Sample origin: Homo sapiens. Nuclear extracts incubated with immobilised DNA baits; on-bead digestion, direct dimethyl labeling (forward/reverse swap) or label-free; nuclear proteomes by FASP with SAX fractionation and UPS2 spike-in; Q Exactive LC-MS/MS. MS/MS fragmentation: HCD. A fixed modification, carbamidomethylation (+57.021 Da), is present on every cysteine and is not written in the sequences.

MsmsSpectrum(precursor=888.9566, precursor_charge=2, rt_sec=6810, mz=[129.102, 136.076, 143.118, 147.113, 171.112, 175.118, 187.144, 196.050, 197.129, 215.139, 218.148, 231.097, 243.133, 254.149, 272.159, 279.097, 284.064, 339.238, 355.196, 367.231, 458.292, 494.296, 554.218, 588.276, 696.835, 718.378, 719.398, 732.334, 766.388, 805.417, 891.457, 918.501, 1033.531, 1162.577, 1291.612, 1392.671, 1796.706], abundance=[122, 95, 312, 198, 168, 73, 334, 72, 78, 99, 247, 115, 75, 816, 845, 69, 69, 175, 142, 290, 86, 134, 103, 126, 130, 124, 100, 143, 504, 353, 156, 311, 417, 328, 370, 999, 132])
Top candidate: GLTITEEDLSSHYLAK
Estimated probability: 0.99
Close rivals: none close
PTMs: none; Elemental formula: C78H125N19O28; Protein's organism: Homo sapiens; Precursor neutral mass: 1775.899 Da; Residues whose order the peaks leave open: G1-L2, S11-H12, Y13-L14
Ion assignments: {"y1": 147.113, "y2": 218.148, "y4": 494.296, "y6": 718.378, "y7": 805.417, "y8": 918.501, "y9": 1033.531, "y10": 1162.577, "y11": 1291.612, "y12": 1392.671, "y12++": 696.835, "b2": 171.112, "b3": 272.159, "y1-H2O": 129.102, "b3-H2O": 254.149, "b4-H2O": 367.231, "a2": 143.118, "int LT-CO": 187.144, "int LT-H2O": 197.129, "int LT": 215.139, "int TE": 231.097, "imm. Y": 136.076}